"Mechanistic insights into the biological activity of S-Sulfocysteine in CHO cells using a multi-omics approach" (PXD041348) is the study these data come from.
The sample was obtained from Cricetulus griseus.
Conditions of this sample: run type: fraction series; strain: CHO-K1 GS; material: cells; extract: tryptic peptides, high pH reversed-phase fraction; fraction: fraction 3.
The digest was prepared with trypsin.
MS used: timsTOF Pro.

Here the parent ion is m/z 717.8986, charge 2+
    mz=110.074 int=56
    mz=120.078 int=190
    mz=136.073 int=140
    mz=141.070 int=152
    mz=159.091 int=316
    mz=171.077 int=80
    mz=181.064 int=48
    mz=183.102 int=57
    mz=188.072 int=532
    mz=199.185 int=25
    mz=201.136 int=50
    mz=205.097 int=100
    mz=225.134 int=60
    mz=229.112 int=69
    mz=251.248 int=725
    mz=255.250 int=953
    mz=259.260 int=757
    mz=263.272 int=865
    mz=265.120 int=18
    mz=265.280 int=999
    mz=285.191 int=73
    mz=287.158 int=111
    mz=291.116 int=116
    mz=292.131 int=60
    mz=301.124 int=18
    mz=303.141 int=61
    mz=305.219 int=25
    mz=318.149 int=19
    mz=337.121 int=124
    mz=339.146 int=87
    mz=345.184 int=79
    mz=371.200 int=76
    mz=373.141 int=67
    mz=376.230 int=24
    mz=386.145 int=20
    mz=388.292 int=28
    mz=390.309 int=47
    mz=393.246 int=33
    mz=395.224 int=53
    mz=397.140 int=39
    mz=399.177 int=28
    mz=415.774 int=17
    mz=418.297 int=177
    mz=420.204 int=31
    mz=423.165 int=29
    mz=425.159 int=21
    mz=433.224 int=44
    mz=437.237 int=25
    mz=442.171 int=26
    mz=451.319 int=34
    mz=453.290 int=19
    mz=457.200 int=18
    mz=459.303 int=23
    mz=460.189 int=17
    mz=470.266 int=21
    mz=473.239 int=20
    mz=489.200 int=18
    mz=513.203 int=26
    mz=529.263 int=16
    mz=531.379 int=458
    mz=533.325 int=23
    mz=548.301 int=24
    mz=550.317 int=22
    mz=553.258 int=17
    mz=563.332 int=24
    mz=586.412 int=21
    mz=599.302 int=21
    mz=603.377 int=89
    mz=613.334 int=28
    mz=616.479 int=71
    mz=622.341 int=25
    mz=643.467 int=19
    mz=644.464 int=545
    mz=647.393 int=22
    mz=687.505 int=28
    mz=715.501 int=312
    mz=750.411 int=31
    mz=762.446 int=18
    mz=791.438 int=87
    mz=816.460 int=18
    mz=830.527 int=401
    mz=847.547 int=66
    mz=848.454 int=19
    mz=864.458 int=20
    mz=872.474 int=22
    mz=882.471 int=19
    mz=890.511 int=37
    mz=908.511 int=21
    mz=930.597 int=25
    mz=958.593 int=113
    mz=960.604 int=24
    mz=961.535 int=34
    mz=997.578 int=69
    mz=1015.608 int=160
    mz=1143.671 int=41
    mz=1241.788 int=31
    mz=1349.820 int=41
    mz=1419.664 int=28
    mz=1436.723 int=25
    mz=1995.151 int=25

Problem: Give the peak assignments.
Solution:
ion	m/z
y1 +W	205.097
y2 +S	292.131
b1 +[TMTpro]-I	418.297
b2 +L	531.379
b3 +L	644.464
b4 +A	715.501
b5 +D	830.527
b6 +Q	958.593
b7 +G	1015.608
b8 +Q	1143.671
a4	687.505
a6	930.597
immonium W	159.091

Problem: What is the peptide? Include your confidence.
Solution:
1) [TMTpro]-ILLADQGQSW, probability 99%

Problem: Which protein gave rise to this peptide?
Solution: Glutathione S-transferase (I79_018157, G3I3Y6), residues 31 to 40; number of other genes with the same peptide: 2.